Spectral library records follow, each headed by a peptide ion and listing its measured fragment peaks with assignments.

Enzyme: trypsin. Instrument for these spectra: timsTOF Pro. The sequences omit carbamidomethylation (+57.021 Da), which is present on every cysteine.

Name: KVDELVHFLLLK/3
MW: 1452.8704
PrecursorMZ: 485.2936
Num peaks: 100
254.162 185
257.137 314
261.155 178
285.132 341
289.792 156
322.182 152
326.135 310
326.173 241 b3-NH3
330.162 187
340.145 197
343.190 397
344.138 307
351.717 245
358.159 276 internal-DEL
359.226 179
367.784 280
373.271 211
374.240 485 internal-FLL
376.152 161
380.202 704
380.213 162
385.716 159
385.742 185 y6++
393.709 172
394.187 179
397.230 169
397.726 173
398.214 490 internal-HFL
402.710 386 b7-NH3++
408.716 211
409.201 345
411.222 639 b7++
412.193 323
438.221 154
455.203 176
457.229 227 internal-VDEL
463.253 319
469.295 279
472.238 237 b4
476.242 263 b8-NH3++
488.370 163
489.343 161
497.278 228
497.293 200
498.288 196
499.302 161
511.299 426 internal-HFLL
527.301 421
527.810 194
528.296 332
530.334 147
539.276 147
540.294 426
541.806 209
557.321 806
568.292 748 b5-NH3
568.344 155
582.371 199
585.320 574 b5
594.283 448
599.393 172
610.370 251
611.360 148
613.855 158 y10++
624.383 199
626.315 197
626.846 151
633.428 539 y5
638.377 245
639.362 430
643.381 207
656.393 669 a6
663.396 241 y11++
664.891 263
666.358 185
667.367 999 b6-NH3
684.384 742 b6
693.350 269
703.337 183
706.313 154
741.352 754
752.333 165
752.477 266
770.488 445 y6
812.434 334
813.427 214
821.447 395 b7
822.438 190
840.415 598
854.435 269
855.423 247
855.440 294
857.442 166
869.556 209 y7
870.559 304
954.500 455
968.514 307 b8
970.519 290
982.651 189 y8
1066.579 270
ID confidence: 0.99